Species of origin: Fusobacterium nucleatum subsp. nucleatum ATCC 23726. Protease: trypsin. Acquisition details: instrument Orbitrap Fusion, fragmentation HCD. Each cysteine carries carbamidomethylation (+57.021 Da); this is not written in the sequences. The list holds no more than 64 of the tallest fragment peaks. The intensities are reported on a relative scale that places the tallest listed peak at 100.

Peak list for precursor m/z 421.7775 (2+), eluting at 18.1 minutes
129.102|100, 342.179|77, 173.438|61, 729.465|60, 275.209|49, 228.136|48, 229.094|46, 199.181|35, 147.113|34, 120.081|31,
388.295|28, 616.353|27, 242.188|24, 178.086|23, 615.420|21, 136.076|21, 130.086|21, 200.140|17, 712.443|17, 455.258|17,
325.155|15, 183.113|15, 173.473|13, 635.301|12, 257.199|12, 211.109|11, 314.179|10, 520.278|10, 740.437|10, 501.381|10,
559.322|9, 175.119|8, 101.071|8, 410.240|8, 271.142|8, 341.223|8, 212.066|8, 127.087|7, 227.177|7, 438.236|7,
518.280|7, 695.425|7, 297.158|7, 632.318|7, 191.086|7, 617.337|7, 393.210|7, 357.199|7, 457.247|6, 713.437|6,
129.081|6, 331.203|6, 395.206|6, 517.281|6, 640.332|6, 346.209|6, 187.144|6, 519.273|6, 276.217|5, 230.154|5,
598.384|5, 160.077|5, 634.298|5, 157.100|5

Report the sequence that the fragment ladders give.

The precursor at m/z 421.7775, charge 2+, has a neutral mass of 841.540 Da.

y-ion series, C-terminus onward, starting at 19.018 (water plus a proton):
y1 147.113: +128.095 = K
y2 275.209: +128.096 = K
y3 388.295: +113.086 = L/I
y4 501.381: +113.086 = L/I
y5 615.420: +114.039 = N
y6 729.465: +114.045 = N
From the end of the y ladder to the whole peptide (MH+): 113.08 = L/I

Series: b; read from: N-terminus; start: a proton (1.007):
b2 228.136: +227.129 = a gap, perhaps A + R, or L/I + N, or Q + V
b3 342.179: +114.043 = N
b4 455.258: +113.079 = L/I
End of the b ladder to MH+ - H2O: 369.28 = residues left unassigned

The peptide matched here is INNIIKK; its mass is calculated as 841.539 Da. Telling L from I takes more than these masses.

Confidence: very high
Annotated peaks: 129.10 [y1-H2O], 130.09 [y1-NH3], 147.11 [y1], 199.18 [int(II-CO)], 200.14 [a2], 211.11 [b2-NH3], 227.18 [int(II)], 228.14 [b2], 229.09 [int(NN)], 242.19 [int(IK)], 257.20 [y2-H2O], 275.21 [y2], 314.18 [a3], 325.16 [b3-NH3], 342.18 [b3], 388.30 [y3], 438.24 [b4-NH3], 455.26 [b4], 501.38 [y4], 615.42 [y5], 712.44 [y6-NH3], 729.47 [y6]